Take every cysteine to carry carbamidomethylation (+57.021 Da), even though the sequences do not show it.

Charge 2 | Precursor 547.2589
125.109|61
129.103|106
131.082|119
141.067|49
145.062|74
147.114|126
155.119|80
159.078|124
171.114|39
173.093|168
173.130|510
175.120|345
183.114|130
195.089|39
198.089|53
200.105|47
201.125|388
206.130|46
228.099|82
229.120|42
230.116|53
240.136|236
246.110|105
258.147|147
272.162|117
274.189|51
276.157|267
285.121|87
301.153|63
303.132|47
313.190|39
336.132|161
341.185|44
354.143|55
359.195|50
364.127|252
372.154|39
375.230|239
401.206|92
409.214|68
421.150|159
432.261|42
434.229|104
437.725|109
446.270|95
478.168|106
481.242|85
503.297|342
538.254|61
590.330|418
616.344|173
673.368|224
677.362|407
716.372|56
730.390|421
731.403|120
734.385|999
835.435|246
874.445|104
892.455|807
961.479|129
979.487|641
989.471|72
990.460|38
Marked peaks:
mz,ion
175.120,y1 +R
274.189,y2 +V
432.261,y4 +SA
616.344,y6 +PS
673.368,y7 +G
730.390,y8 +G
434.229,y9²⁺ +H
364.127,b3 +(pyro)-QDH
421.150,b4 +G
478.168,b5 +G
336.132,a3
538.254,p-H2O²⁺
Putative peptide: (pyro)-QDHGGPSSAVR
Estimated confidence: 0.99
Modifications: cyclisation to pyroglutamate on the N-terminus
Elemental formula: C44H68N16O17
Theoretical neutral mass: 1092.4948 Da
Precursor error: +7.7 ppm
Stretches of unproven order: Q1-D2, P6-S7, S8-A9
Looks chimeric with: LSGTGSSGATVR/2 at m/z 546.79, with b2 201.125, b3 258.147, b4 359.195, y5 503.297, y6 590.330, y7 677.362, y8 734.385, y9 835.435, y10 892.455, y11 979.487

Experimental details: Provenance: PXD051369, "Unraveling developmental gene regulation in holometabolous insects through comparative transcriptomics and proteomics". In terms of species, the sample is from Bombyx mori. The sample: material: whole animal; time: egg, freshly laid (white); stage: egg. Proteins were digested with trypsin. MS instrument: Orbitrap Exploris 480 | fragmentation: HCD.